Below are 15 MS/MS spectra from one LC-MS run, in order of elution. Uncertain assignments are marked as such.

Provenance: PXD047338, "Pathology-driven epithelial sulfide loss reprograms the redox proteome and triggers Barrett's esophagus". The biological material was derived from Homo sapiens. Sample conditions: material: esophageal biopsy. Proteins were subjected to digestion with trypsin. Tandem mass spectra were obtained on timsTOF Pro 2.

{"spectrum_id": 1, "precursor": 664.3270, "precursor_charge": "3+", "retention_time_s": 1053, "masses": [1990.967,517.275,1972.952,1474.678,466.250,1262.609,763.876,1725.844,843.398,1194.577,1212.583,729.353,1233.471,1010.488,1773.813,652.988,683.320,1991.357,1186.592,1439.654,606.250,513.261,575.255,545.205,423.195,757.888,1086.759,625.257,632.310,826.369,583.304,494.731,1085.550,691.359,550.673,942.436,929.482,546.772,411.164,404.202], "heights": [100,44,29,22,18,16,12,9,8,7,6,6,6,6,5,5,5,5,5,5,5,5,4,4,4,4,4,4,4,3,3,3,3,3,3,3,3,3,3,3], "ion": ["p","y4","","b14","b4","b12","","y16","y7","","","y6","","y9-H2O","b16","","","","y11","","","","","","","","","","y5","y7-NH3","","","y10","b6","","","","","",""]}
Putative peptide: HQTVPQNTGGKNPDPW(+15.99)AK (tentative); or HQTVPQNTGGKNPDP(+15.99)WAK (doubtful)
The site of the modification is ambiguous.

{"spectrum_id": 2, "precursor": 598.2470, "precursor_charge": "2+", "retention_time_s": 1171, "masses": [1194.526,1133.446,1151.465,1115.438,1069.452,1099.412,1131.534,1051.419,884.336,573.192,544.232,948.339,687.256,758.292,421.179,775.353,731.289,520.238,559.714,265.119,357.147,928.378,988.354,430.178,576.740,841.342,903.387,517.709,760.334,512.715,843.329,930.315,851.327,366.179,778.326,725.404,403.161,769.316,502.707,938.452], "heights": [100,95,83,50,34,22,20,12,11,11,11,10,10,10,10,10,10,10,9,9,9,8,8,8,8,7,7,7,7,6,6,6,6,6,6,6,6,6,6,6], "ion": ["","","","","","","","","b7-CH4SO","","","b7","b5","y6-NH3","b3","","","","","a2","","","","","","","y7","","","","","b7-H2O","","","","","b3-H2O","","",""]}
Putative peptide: EYQELM(+15.99)NTK plus an aluminium ion in place of three protons (+23.958 Da), site not determined (tentative)

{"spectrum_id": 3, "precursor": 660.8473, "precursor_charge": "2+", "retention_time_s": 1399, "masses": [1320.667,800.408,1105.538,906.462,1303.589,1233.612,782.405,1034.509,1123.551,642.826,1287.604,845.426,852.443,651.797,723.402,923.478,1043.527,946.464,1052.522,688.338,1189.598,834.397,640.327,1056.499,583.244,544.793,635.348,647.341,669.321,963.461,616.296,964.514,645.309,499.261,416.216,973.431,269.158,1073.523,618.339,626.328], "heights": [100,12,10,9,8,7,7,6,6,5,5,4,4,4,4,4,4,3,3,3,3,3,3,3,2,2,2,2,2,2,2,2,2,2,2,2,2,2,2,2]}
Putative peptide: no peptide assigned

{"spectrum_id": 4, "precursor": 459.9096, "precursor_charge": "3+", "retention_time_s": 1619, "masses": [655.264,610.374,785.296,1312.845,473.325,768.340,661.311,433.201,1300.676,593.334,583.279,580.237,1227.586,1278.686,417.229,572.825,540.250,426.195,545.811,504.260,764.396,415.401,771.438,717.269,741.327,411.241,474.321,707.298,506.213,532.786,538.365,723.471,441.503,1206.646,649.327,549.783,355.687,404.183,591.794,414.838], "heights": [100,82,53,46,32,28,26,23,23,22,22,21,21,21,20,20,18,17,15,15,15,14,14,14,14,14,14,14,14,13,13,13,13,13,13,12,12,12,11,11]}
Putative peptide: unassigned

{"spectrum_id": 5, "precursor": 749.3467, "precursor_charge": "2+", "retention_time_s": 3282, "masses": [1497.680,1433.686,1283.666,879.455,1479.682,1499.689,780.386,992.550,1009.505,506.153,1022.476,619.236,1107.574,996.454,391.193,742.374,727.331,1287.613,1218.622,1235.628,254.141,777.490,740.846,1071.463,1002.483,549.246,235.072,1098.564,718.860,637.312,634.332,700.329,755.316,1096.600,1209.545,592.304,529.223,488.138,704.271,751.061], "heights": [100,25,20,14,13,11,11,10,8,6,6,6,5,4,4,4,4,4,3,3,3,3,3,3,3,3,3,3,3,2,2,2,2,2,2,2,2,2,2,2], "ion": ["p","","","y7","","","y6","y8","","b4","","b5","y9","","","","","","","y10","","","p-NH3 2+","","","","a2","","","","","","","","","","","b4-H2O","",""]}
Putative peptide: N(+0.98)M(+15.99)QDLVEDFKNK (fairly confident)
Mass error: -1.9 ppm
Order not fixed by the main ion series: N1-M2, E7-K12

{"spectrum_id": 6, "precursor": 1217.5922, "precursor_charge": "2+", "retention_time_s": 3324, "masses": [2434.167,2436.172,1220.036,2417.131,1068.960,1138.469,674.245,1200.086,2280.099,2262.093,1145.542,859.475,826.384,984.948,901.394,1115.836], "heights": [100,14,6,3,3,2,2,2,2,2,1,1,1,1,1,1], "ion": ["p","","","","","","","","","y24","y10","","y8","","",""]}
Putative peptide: ATGGGLSSVGGGSSTIK(+27.99)YTTTSSSSR (doubtful)

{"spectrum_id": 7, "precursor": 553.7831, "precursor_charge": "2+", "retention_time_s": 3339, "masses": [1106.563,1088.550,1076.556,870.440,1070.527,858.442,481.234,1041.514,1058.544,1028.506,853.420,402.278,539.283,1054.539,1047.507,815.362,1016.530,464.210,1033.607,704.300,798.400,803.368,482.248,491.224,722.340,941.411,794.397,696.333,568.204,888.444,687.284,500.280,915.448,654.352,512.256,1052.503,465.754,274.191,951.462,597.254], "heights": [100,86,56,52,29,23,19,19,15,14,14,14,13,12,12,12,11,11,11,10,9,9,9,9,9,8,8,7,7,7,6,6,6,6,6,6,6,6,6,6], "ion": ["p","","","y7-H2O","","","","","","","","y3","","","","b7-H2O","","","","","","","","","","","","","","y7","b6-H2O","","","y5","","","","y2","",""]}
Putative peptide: FASFIDKVR and an aluminium ion in place of three protons (+23.958 Da), position not fixed by the fragments (fairly confident)

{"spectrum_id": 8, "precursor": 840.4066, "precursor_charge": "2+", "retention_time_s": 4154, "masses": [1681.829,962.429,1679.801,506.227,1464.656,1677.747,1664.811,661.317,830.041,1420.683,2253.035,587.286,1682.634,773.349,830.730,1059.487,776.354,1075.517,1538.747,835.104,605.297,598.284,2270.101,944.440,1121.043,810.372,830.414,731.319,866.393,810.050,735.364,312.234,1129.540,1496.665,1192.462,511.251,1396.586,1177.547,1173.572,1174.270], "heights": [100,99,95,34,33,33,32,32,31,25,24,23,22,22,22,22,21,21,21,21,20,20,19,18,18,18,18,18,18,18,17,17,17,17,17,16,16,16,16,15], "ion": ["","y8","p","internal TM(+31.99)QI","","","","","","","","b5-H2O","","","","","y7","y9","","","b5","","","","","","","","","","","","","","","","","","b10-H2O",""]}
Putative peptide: LVTM(+31.99)QIWDTAGQER (tentative)

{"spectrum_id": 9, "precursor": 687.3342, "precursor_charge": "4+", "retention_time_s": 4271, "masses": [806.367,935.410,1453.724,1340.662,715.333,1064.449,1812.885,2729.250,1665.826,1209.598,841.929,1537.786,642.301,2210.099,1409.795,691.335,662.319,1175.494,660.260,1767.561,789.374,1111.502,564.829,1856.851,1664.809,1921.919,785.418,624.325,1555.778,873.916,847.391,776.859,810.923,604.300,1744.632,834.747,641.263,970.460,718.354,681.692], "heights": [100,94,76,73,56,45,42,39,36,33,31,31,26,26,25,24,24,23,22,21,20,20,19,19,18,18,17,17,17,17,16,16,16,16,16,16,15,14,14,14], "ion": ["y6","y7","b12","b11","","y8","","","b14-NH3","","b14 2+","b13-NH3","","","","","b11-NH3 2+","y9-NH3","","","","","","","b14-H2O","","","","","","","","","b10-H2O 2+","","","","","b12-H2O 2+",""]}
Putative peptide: TKPIW(+15.99)TRNPDDITQEEYGEFYK (doubtful); or TKPIWTRNP(+15.99)DDITQEEYGEFYK (doubtful); or TKP(+15.99)IWTRNPDDITQEEYGEFYK (doubtful)
The site of the modification is ambiguous.

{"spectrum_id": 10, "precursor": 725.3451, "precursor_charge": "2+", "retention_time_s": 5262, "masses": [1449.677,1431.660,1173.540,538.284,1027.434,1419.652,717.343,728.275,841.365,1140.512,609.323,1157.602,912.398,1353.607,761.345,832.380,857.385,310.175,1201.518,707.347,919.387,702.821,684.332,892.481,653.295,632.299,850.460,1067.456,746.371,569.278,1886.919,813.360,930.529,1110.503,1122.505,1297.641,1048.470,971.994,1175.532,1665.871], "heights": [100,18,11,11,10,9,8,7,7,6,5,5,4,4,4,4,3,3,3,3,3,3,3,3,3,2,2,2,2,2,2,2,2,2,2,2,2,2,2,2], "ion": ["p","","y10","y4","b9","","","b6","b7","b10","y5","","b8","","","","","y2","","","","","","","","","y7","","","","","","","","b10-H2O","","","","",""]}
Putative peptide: YISPDQLADLYK plus an aluminium ion in place of three protons (+23.958 Da), site not determined (fairly confident)

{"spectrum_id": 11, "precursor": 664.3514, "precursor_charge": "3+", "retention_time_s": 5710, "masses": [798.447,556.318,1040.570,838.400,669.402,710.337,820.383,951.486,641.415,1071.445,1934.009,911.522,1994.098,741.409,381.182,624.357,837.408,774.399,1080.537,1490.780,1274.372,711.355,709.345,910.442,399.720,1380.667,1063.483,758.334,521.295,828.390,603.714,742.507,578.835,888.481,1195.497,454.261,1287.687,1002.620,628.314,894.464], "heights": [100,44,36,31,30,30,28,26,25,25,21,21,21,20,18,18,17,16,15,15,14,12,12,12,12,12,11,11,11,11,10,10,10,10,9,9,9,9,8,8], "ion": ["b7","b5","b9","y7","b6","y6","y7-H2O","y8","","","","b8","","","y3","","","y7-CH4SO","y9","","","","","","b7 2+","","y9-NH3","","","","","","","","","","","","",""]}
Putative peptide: RTLQGLEIELQSQ(+0.98)LSM(+15.99)K (doubtful); or RTIQGLEIELQSQ(+0.98)LSM(+15.99)K (doubtful); or RTLQGLEIELQ(+0.98)SQLSM(+15.99)K (doubtful)

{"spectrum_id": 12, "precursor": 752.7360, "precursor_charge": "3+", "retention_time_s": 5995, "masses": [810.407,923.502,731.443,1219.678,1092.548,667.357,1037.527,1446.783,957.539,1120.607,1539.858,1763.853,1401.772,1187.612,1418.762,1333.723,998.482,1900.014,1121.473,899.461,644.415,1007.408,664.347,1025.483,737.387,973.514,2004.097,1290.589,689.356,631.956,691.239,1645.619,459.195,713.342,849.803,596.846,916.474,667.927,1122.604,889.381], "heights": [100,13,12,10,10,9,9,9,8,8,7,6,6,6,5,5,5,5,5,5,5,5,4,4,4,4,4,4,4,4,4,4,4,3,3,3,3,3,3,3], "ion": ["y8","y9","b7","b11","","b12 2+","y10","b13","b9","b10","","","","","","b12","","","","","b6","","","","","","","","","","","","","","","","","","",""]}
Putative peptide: LKAFLASPEYVNLPIN(-17.03)GNGKQ (doubtful); or LKAFLASPEYVNLPINGN(-17.03)GKQ (doubtful); or LKAFLASPEYVNLPINGNGKQ(-17.03) (doubtful)
The site of the modification is ambiguous.

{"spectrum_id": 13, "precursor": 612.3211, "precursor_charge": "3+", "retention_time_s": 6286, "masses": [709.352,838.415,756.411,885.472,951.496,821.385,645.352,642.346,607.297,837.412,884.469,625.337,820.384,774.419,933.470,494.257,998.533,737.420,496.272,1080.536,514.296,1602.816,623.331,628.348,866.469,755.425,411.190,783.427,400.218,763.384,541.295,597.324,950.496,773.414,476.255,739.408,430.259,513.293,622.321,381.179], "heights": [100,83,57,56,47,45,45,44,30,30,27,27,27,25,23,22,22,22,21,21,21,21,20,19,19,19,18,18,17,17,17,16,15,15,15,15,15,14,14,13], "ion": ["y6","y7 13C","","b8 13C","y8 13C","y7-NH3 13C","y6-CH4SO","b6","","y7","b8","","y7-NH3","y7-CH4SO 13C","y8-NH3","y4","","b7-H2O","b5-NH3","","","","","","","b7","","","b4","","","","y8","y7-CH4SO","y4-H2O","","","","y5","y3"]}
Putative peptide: TLQGLEIELQSQLSM(+15.99)K picked at isotope +1 (fairly confident)
Order not fixed by the main ion series: T1-G4, L5-E6, S14-K16

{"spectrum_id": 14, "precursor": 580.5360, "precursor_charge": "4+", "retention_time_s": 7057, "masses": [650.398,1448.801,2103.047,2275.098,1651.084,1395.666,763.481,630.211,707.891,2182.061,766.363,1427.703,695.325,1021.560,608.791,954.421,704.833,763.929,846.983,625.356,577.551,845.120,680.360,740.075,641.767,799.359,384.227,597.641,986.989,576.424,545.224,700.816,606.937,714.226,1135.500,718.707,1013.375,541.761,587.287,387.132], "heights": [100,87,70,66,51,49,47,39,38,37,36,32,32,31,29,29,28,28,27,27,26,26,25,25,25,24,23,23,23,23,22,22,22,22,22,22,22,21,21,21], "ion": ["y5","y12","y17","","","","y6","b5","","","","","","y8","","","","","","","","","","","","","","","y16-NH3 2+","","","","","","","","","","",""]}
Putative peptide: TDLEM(+15.99)QIEGLKEELAYLRK plus an aluminium ion in place of three protons (+23.958 Da), site not determined (tentative)

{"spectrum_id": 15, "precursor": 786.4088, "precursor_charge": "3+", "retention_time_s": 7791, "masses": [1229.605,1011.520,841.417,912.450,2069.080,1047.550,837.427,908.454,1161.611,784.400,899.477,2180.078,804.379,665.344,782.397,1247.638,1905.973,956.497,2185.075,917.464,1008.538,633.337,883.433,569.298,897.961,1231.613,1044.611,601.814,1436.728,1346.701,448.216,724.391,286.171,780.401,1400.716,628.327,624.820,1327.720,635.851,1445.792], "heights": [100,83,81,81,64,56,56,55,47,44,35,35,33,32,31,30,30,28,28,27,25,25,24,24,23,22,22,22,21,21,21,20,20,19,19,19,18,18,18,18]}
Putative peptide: unknown